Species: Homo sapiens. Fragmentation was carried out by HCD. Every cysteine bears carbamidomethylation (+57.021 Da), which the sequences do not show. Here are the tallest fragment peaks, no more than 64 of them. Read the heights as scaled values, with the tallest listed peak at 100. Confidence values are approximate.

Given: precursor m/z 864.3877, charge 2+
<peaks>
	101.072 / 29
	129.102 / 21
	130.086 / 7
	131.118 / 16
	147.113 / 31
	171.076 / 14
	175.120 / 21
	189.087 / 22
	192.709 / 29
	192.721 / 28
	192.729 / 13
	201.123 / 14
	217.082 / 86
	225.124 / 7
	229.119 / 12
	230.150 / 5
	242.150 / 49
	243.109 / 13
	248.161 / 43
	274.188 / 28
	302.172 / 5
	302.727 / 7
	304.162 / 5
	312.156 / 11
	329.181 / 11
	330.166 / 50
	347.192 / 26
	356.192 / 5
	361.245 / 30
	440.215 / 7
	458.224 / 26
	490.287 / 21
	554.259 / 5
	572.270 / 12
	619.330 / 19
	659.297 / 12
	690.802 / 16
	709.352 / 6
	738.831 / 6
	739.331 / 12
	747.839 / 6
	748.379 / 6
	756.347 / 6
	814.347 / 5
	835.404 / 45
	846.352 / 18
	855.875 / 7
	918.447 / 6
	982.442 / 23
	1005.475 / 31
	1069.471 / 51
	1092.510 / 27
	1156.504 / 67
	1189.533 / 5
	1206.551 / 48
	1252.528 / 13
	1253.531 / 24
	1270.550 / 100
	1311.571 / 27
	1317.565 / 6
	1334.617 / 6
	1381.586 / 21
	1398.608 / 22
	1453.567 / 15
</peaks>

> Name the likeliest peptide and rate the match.
  TDLQNSSM[Oxidation]SEEELTK: 0.99

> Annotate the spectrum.
1270.550 [y11] | 217.082 [b2] | 1156.504 [y10] | 1069.471 [y9] | 330.166 [b3] | 242.150 [internal LQ] | 1206.551 [y11-CH4SO] | 835.404 [y7] | 248.161 [y2] | 1005.475 [y9-CH4SO] | 147.113 [y1] | 361.245 [y3] | 101.072 [imm. Q] | 1092.510 [y10-CH4SO] | 458.224 [b4] | 1253.531 [y11-NH3] | 982.442 [y8] | 189.087 [a2] | 1398.608 [y12] | 1381.586 [y12-NH3] | 129.102 [y1-H2O] | 490.287 [y4] | 619.330 [y5] | 690.802 [y12-H2O 2+] | 201.123 [internal DL-CO] | 1252.528 [y11-H2O] | 243.109 [internal QN] | 659.297 [b6] | 572.270 [b5] | 229.119 [internal DL] | 312.156 [b3-H2O] | 855.875 [precursor-NH3 2+] | 130.086 [y1-NH3] | 440.215 [b4-H2O] | 918.447 [y8-CH4SO] | 748.379 [y6] | 747.839 [y13-NH3 2+] | 1334.617 [y12-CH4SO] | 756.347 [y13 2+] | 230.150 [y2-H2O] | 554.259 [b5-H2O] | 302.172 [a3] | 356.192 [internal LQN]

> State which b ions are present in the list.
b2, b3, b4, b5 and b6.

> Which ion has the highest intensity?
You are looking at y11 at m/z 1270.550, which corresponds to the last 11 residues (NSSMSEEELTK), charge 1+.